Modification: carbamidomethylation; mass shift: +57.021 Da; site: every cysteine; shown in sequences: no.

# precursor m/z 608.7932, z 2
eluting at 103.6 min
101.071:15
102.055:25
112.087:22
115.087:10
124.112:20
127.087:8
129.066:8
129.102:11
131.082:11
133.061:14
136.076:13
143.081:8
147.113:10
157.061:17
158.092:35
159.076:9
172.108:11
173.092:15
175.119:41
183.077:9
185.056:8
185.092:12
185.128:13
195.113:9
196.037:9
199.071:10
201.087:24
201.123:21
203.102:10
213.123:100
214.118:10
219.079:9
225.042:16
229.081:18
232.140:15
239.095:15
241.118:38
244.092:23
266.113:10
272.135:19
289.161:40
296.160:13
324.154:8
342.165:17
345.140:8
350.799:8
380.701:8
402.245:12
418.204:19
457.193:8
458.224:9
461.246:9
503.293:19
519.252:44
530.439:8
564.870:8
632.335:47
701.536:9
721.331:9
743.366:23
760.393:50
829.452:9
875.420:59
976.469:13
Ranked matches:
  (ac)-ADLDQETLNR (85%)
PTMs: acetylation on the N-terminus
Monoisotopic mass: 1215.5731 Da
Precursor mass error: -1.1 ppm
Matched intensity: 43%
Source protein: Uncharacterized protein (Bm12386, A0A4E9F1V6)
Order not shown by the fragments: A1-D2
Fragment assignments:
y1	175.12
y2	289.16
y3	402.25
y4	503.29
y5	632.34
y6	760.39
y6^2	380.70
y7	875.42
b2	229.08
b3	342.17
b4	457.19
y1-NH3	158.09
y2-NH3	272.14
y6-NH3	743.37
b3-H2O	324.15
a2	201.09
ETLN internal	458.22
immonium Q	101.07
immonium E	102.06
immonium R-NH3	112.09

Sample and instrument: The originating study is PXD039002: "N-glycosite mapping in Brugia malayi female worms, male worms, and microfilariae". The sample was obtained from Brugia malayi. The sample: material: whole worms; time: adult male; treatment: PNGase F deglycosylation in 18O water; extract: total tryptic peptides (no enrichment). Proteins were subjected to digestion with trypsin. Instrument | Q Exactive.